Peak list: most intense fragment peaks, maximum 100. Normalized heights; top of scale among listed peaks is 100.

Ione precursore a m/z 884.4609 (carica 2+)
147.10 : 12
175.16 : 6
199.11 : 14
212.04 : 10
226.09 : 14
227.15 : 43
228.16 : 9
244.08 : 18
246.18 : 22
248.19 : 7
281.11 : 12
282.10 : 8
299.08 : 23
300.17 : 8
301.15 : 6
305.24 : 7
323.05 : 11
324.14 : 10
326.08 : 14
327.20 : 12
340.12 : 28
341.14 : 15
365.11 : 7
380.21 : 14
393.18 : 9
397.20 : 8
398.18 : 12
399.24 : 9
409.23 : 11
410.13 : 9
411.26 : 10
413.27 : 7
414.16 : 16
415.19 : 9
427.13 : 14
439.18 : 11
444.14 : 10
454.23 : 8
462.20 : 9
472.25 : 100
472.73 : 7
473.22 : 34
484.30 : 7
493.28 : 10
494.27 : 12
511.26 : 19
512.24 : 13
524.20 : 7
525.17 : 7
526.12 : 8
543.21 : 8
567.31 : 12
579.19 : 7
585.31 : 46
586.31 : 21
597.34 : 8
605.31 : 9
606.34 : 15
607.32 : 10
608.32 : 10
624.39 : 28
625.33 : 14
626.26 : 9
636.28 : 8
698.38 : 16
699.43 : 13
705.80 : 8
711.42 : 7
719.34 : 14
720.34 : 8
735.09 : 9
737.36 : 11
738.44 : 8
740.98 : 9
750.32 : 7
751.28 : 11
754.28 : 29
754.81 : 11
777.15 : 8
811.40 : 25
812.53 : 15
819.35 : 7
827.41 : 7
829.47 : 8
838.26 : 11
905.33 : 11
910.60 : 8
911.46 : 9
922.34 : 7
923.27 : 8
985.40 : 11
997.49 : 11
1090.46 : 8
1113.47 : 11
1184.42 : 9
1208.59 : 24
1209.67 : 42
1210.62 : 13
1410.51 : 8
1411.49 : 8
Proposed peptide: ENNSDPNSVLILPEVK
Match probability: 99%
Other contenders: none
Molecular formula: C76H126N20O28
Monoisotopic mass: 1766.9050 Da
Error: +1.2 ppm
Share of listed intensity explained: 36%
Backbone bonds with an ion: 11 of 15
Residues the ladder does not order: E1-N2, S4-D5, P6-N7, P13-E14
What each peak is: 147.10 y1; 226.09 b2-H2O; 227.15 b2-NH3; 244.08 b2; 246.18 y2; 340.12 b3-H2O; 427.13 b4-H2O; 454.23 y4-H2O; 472.25 y4; 543.21 b5-NH3; 567.31 y5-H2O; 585.31 y5; 586.31 y5 13C; 698.38 y6; 705.80 y13^2; 754.28 b7-NH3; 811.40 y7; 812.53 y7 13C; 910.60 y8; 997.49 y9; 1208.59 y11

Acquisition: Sampled organism(s): Trichodesmium erythraeum IMS101. Enzyme: trypsin. Spectra were acquired on Orbitrap Fusion. Fragments were measured at unit resolution, so match them within 0.5 m/z.